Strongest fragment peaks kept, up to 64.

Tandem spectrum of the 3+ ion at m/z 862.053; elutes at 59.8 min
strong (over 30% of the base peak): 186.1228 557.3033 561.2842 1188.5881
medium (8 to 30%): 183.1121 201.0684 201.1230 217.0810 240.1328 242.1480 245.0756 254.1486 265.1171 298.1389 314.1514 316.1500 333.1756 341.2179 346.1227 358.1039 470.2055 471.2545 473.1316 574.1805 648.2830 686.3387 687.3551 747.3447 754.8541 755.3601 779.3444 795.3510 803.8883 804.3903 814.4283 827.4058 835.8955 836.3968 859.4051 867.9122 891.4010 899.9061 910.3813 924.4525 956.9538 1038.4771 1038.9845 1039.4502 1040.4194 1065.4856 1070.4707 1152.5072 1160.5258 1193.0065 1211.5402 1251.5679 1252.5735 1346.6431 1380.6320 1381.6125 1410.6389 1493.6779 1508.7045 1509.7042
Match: VTDEC[Nethylmaleimide]IQIM[Oxidation]GGM[Oxidation]GFMKEPGVER (low, 45%) or VTDEC[Nethylmaleimide]IQIM[Oxidation]GGMGFM[Oxidation]KEPGVER (low, 40%)
Organism: Rattus norvegicus
Observed mass: 2583.137 Da
Matched peaks (first sequence): [(183.1121, "b2-H2O"), (201.1230, "b2"), (254.1486, "int. PGV"), (298.1389, "b3-H2O"), (316.1500, "b3"), (346.1227, "int. TDE"), (470.2055, "int. C[Nethylmaleimide]IQ"), (473.1316, "int. DEC[Nethylmaleimide]"), (557.3033, "y5"), (574.1805, "int. TDEC[Nethylmaleimide]"), (686.3387, "y6"), (747.3447, "y14-CH4SO^2+"), (779.3444, "y14^2+"), (803.8883, "y15-CH4SO^2+"), (804.3903, "y15-CH4SO^2+ isotope"), (814.4283, "y7"), (835.8955, "y15^2+"), (836.3968, "y15^2+ isotope"), (867.9122, "y16-CH4SO^2+"), (891.4010, "y16-NH3^2+"), (899.9061, "y16^2+"), (1038.4771, "y18-CH4SO^2+"), (1038.9845, "y18-CH4SO^2+ isotope"), (1070.4707, "y18^2+"), (1346.6431, "y13-CH4SO"), (1410.6389, "y13"), (1493.6779, "y14-CH4SO")]
Further peaks fit a co-eluting peptide: NVKEVLEDFAEDGEK [z=2] - y3 333.1756, b4 471.2545, y6 648.2830, y7 795.3510, y11 1251.5679, y13 1508.7045

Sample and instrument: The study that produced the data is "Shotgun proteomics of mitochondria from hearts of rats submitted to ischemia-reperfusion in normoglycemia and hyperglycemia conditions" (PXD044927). Derived from Rattus norvegicus. The protease used was trypsin. MS/MS acquired on Q Exactive HF.